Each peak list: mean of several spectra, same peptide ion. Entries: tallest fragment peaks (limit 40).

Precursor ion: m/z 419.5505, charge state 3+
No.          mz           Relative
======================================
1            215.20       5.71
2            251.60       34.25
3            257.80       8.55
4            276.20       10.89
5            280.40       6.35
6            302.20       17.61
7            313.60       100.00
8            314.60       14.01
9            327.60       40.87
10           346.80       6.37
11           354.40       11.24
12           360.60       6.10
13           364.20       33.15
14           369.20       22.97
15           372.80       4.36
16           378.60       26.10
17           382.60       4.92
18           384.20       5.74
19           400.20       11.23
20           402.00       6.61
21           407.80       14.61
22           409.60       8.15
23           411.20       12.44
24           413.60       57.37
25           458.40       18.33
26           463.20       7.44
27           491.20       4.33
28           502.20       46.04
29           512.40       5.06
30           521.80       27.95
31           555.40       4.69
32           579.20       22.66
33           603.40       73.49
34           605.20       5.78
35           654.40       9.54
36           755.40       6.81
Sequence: VDKDPVTPEEK 99%
Elemental formula: C54H89N13O21; Share of listed intensity explained: 60%
Assigned peaks: 215.20 -> b2; 251.60 -> y4++; 276.20 -> y2; 302.20 -> y5++; 327.60 -> b6++; 369.20 -> b7-H2O++; 378.60 -> b7++; 400.20 -> y7++; 413.60 -> precursor-H2O+++; 491.20 -> b9++; 502.20 -> y4; 521.80 -> y9++; 555.40 -> b5; 579.20 -> y10++; 603.40 -> y5; 654.40 -> b6; 755.40 -> b7

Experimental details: The sample material stems from Danio rerio. Fragmented using CID. Expect fragment mass errors of up to 0.5 m/z.